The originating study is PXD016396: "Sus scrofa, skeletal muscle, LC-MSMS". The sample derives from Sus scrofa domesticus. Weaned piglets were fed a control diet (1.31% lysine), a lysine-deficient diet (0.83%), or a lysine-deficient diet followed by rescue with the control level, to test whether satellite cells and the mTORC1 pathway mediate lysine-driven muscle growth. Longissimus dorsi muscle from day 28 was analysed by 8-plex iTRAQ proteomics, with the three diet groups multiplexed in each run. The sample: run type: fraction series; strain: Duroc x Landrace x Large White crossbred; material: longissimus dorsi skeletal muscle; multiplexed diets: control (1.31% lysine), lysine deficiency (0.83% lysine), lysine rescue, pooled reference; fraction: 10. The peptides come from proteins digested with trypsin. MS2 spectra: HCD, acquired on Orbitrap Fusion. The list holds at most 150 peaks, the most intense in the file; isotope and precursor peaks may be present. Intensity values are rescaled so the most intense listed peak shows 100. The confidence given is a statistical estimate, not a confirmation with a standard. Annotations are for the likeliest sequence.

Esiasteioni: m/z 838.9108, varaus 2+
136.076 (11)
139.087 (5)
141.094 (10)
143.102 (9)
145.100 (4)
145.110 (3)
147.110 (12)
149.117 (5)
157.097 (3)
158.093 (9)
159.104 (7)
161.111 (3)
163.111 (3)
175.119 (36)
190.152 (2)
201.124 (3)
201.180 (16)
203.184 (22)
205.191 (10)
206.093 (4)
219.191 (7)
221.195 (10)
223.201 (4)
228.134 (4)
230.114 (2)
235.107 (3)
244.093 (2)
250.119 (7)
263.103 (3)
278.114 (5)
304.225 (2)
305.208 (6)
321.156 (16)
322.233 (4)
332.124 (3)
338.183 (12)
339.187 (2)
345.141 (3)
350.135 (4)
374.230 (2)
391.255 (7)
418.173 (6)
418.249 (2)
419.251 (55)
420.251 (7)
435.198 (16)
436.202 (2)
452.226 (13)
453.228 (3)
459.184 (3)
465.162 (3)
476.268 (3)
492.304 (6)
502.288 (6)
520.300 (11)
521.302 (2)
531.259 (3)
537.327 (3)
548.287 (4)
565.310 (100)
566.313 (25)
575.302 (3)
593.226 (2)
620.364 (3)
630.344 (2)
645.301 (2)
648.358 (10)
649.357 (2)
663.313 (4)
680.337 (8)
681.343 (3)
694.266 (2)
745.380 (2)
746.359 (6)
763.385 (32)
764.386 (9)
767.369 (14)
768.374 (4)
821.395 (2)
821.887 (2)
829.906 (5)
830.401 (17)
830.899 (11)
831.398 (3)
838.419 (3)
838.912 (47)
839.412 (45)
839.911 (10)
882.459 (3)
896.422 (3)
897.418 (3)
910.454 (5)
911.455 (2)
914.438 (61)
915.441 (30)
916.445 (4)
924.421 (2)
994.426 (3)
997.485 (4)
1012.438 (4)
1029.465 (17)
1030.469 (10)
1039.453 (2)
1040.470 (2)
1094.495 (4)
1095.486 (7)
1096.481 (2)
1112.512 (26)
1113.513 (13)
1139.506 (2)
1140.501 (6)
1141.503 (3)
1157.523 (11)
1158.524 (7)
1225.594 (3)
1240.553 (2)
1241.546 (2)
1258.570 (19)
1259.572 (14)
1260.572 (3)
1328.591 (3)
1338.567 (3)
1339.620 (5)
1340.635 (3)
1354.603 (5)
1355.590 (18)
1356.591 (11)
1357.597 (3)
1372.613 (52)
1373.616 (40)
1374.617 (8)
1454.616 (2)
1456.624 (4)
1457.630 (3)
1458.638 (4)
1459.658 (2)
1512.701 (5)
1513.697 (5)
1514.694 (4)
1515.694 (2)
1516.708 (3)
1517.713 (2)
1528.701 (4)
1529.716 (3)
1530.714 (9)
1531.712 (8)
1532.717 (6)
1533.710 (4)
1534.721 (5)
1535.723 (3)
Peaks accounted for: 175.119 [y1] | 338.183 [y2] | 452.226 [y3] | 565.310 [y4] | 680.337 [y5] | 767.369 [y6] | 914.438 [y7] | 1029.465 [y8] | 1157.523 [y9] | 1258.570 [y10] | 419.251 [b1] | 520.300 [b2] | 648.358 [b3] | 763.385 [b4] | 910.454 [b5] | 997.485 [b6] | 1112.512 [b7] | 1225.594 [b8] | 158.093 [y1-NH3] | 321.156 [y2-NH3] | 435.198 [y3-NH3] | 548.287 [y4-NH3] | 663.313 [y5-NH3] | 896.422 [y7-H2O] | 1012.438 [y8-NH3] | 1139.506 [y9-H2O] | 1140.501 [y9-NH3] | 1240.553 [y10-H2O] | 502.288 [b2-H2O] | 630.344 [b3-H2O] | 745.380 [b4-H2O] | 746.359 [b4-NH3] | 1094.495 [b7-H2O] | 1095.486 [b7-NH3] | 391.255 [a1] | 492.304 [a2] | 620.364 [a3] | 882.459 [a5] | 829.906 [p-H2O^2] | 830.401 [p-NH3^2] | 838.912 [p^2] | 228.134 [int. IN] | 230.114 [int. TQ] | 235.107 [int. FS] | 244.093 [int. QD] | 250.119 [int. NY-CO] | 263.103 [int. DF] | 278.114 [int. NY] | 332.124 [int. DFS-H2O] | 345.141 [int. TQD] | 350.135 [int. DFS] | 465.162 [int. DFSD] | 136.076 [Y immonium] | 339.187 [y2 13C] | 420.251 [b1 13C] | 436.202 [y3-NH3 13C] | 453.228 [y3 13C] | 521.302 [b2 13C] | 566.313 [y4 13C] | 649.357 [b3 13C] | 681.343 [y5 13C] | 764.386 [b4 13C] | 768.374 [y6 13C] | 830.899 [p-NH3^2 13C] | 831.398 [p-NH3^2 13C2] | 839.412 [p^2 13C] | 839.911 [p^2 13C2] | 897.418 [y7-H2O 13C] | 911.455 [b5 13C] | 915.441 [y7 13C] | 916.445 [y7 13C2] | 1030.469 [y8 13C] | 1096.481 [b7-NH3 13C] | 1113.513 [b7 13C] | 1141.503 [y9-NH3 13C] | 1158.524 [y9 13C] | 1241.546 [y10-H2O 13C] | 1259.572 [y10 13C] | 1260.572 [y10 13C2]
Peptide call: [iTRAQ8plex]-NTQDFSDINYR
P(correct): 0.99
Molecular formula: C65[13C]7H109N20[15N]O25 | Error: -2.3 ppm | Cleavages seen: 10 of 10 | Neutral mass: 1675.807 Da | Residues the ladder does not order: none